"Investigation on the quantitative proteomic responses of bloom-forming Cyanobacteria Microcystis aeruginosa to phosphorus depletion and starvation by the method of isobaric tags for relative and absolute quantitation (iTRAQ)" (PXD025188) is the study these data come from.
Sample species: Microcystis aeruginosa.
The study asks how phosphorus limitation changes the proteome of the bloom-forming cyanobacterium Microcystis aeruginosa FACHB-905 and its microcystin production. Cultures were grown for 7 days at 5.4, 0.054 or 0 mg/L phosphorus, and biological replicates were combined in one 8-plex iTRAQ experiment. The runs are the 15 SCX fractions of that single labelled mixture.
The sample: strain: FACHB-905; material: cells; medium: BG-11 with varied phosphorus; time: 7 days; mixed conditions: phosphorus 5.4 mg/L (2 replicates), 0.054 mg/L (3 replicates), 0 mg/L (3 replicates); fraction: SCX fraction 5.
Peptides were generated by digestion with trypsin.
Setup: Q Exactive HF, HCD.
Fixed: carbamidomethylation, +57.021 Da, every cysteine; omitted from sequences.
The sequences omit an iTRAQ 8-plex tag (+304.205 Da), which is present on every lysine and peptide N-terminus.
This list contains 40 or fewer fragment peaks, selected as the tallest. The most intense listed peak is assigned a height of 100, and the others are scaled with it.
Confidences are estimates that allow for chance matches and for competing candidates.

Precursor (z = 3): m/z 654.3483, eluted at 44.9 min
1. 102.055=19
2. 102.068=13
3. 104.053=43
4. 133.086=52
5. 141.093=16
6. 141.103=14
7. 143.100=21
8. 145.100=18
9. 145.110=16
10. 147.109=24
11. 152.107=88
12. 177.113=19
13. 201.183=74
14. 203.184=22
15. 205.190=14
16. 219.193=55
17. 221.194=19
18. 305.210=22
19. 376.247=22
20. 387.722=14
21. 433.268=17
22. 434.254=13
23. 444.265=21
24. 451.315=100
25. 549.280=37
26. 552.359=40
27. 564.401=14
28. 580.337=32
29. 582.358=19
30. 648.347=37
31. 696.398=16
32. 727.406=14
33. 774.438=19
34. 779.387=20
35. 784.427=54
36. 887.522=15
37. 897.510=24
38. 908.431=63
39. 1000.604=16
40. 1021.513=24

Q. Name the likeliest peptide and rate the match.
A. EDVMELMLNMK [0.99]

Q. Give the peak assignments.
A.
- 451.315: y1
- 908.431: b5
- 104.053: imm. M
- 549.280: b2
- 648.347: b3
- 1021.513: b6
- 305.210: tag ion
- 779.387: b4
- 582.358: y2
- 102.055: imm. E
- 696.398: y3
- 434.254: b1

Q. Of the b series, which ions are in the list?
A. b1, b2, b3, b4, b5 and b6.

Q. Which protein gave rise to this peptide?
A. DNA-directed RNA polymerase subunit alpha (rpoA, B0JY38), residues 73 to 83.